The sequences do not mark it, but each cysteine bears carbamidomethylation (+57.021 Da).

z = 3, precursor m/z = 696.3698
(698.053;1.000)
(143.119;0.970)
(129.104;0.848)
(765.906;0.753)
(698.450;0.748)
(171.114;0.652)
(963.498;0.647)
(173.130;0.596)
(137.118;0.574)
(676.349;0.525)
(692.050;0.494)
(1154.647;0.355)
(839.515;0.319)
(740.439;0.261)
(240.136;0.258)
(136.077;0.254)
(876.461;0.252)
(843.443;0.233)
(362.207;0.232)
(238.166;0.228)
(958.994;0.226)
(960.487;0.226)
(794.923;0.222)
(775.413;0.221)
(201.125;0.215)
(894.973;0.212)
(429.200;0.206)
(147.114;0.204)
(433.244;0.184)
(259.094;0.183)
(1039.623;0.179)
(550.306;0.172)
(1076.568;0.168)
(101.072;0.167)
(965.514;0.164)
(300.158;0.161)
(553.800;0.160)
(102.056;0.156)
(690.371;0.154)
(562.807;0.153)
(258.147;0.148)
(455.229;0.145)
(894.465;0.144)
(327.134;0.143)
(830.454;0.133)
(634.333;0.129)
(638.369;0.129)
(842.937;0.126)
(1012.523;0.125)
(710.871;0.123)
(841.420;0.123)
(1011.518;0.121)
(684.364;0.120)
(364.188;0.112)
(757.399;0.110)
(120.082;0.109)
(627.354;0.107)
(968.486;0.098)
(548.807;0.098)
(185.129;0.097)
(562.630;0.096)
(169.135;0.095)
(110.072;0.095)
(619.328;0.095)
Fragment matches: 147.114 -> y1 +K; 362.207 -> y3 +SQ; 433.244 -> y4 +A; 619.328 -> y5 +W; 676.349 -> y6 +G; 775.413 -> y7 +V; 876.461 -> y8 +T; 963.498 -> y9 +S; 1076.568 -> y10 +L; 765.906 -> y15++; 894.465 -> y17++ +EK; 958.994 -> y18++ +E; 171.114 -> b2 +GL; 300.158 -> b3 +E; 429.200 -> b4 +E; 1011.518 -> b10; 562.807 -> b11++ +L; 129.104 -> y1-H2O; 258.147 -> y2-NH3; 757.399 -> y7-H2O; 553.800 -> b11-H2O++; 143.119 -> a2; 690.371 -> parent-H2O+++; 327.134 -> internal PGGD; 455.229 -> internal PGGDK; 101.072 -> immonium Q; 102.056 -> immonium E; 894.973 -> y17++ 13C; 1012.523 -> b10 13C
Peptide matches:
- GLEEKPGGDKLSTVGWASQK, 99%
Chemical formula: C91H147N25O31
Mass error: +8.7 ppm
From protein: Denticleless protein homolog (DTL, Q9NZJ0)
Taxon: Homo sapiens
Order not shown by the fragments: G1-L2, P6-K10, S18-Q19

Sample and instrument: Organism of origin: Homo sapiens. Recorded for this sample: extract: whole proteome; method: triplex SILAC (light/medium/heavy), basic reversed-phase fractionation, Q Exactive; silac mix: light lenalidomide 1 uM, medium lenalidomide 10 uM, heavy DMSO; fraction: 02. The digest was prepared with trypsin. The spectra were recorded with HCD fragmentation.